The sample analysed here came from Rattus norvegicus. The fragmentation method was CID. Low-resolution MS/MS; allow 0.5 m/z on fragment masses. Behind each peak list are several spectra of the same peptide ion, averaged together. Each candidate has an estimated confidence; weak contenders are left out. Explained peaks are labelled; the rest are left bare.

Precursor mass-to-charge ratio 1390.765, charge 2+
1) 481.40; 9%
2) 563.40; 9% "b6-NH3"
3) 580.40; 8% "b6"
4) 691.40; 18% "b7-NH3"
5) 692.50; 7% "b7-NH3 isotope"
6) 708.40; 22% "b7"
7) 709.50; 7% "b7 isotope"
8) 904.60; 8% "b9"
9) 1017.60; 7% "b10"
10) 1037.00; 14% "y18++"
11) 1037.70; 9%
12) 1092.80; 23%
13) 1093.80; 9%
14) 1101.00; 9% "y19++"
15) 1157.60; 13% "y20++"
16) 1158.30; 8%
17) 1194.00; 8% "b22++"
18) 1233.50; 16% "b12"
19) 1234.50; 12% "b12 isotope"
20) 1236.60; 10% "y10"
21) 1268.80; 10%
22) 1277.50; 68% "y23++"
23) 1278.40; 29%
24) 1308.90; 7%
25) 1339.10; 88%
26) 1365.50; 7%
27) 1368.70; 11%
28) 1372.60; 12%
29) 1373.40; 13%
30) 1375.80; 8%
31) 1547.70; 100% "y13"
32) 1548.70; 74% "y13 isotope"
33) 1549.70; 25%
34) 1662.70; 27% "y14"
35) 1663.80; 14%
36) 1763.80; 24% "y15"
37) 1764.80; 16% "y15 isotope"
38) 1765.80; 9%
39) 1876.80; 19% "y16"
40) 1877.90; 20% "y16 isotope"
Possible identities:
  LNPAALQPVLTDPTLHELYVISTFK | 90%
Modified residues: none
Molecular formula: C130H206N30O37
Calculated mass: 2779.5160 Da
Bonds covered: 10 of 24
From protein: Thrombospondin-4 (Thbs4, P49744)
Protein positions: 59-83
Stretches of unproven order: L1-N2, P3-A5, P8-V9, P13-L15, H16-S22, T23-K25